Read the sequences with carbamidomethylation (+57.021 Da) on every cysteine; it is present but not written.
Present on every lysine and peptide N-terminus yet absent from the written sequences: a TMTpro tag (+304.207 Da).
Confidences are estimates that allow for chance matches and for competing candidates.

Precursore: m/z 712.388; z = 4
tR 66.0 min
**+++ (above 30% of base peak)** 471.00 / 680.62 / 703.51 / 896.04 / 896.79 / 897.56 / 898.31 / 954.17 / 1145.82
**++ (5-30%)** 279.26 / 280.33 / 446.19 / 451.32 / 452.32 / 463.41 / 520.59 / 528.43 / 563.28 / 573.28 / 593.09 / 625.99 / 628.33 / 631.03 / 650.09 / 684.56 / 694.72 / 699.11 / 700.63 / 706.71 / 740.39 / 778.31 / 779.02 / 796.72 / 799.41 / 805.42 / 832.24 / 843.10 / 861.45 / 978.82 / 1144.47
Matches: {"EERGDEVMVELAEN[+0.9840]GKK": "90%"}
Modifications: deamidation on N14
Theoretical neutral mass: 2845.5313 Da
Matched intensity: 40%
Backbone bonds with an ion: 9 of 16
Protein match: Myosin-10 (MYH10, P35580)
Organism: Homo sapiens
Fragment ions: y1 451.32, y3 2+ 471.00, y4 2+ 528.43, y5 2+ 593.09, y6 2+ 628.33, y12 2+ 978.82, y16 3+ 805.42, b2 563.28, b5 2+ 446.19, b8 2+ 625.99, b11 2+ 796.72, b12 2+ 832.24, b13 2+ 896.79, b14 2+ 954.17

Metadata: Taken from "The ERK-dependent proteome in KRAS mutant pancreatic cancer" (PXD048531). Sample origin: Homo sapiens. Recorded for this sample: material: cultured cells; health: pancreatic ductal adenocarcinoma (KRAS mutant); extract: total peptides (global proteome); multiplexed conditions: SCH772984 1 uM vs vehicle (DMSO), 1 h and 24 h; fraction: 8. Proteins were cut into peptides with trypsin. Spectra were recorded on Orbitrap Fusion Lumos using CID fragmentation. The fragment scans are low resolution (about ±0.5 m/z).